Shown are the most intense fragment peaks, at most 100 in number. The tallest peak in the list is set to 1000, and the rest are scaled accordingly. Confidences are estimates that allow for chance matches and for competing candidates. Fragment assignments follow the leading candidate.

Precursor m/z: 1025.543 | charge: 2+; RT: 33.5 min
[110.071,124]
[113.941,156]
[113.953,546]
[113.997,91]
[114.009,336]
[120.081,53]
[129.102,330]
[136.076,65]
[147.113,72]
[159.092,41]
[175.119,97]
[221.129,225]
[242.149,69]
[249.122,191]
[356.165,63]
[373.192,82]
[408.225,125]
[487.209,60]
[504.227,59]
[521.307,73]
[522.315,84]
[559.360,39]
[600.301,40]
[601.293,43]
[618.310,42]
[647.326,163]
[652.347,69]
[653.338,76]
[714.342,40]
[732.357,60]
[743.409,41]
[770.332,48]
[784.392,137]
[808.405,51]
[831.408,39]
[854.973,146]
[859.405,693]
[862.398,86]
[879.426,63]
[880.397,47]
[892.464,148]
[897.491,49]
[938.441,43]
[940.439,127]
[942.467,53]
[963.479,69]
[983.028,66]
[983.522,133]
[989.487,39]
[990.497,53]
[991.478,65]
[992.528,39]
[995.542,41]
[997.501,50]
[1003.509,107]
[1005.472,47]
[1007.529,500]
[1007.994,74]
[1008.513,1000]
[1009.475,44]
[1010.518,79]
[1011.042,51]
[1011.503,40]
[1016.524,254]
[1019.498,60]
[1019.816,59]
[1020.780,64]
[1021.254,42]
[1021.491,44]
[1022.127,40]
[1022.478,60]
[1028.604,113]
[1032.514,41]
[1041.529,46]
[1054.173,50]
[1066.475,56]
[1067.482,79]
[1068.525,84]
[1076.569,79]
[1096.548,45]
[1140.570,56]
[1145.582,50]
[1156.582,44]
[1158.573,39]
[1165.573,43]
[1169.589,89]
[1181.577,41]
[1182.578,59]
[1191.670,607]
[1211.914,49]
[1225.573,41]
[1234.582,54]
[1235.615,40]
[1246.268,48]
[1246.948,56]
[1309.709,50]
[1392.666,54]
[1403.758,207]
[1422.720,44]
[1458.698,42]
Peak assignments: 175.119 y(1)+ +R; 559.360 y(5)+; 1028.604 y(10)+; 1191.670 y(11)+ +Y; 1403.758 y(13)+ +PD; 647.326 b(6)+; 859.405 b(8)+ +PD; 1022.478 b(9)+ +Y; 1392.666 b(13)+; 831.408 b(16)++ +VGL; 1016.524 prec-H2O++; 136.076 Imm-Y
Candidates, best first:
1. AYAQGRPDYPSSVVGLLTR (prob. 90%)
Elemental formula: C91H144N26O28; Calculated mass: 2049.0643 Da; Share of listed intensity explained: 22%; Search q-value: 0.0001; Protein match: Methyltransferase type 11 (Amuc_0618, B2UPH8); Organism: Akkermansia muciniphila; Precursor neutral mass: 2049.071 Da; Stretches of unproven order: A1-R6, P7-D8, P10-V13, G15-L16, L17-T18

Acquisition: The analysed material came from Akkermansia muciniphila ATCC BAA-835. Conditions of this sample: strain: MucT (ATCC BAA-835); material: cells; medium: basal medium; treatment: vehicle control; time: 21 h. Cleaved with trypsin. Data were collected with HCD fragmentation on Orbitrap Exploris 480.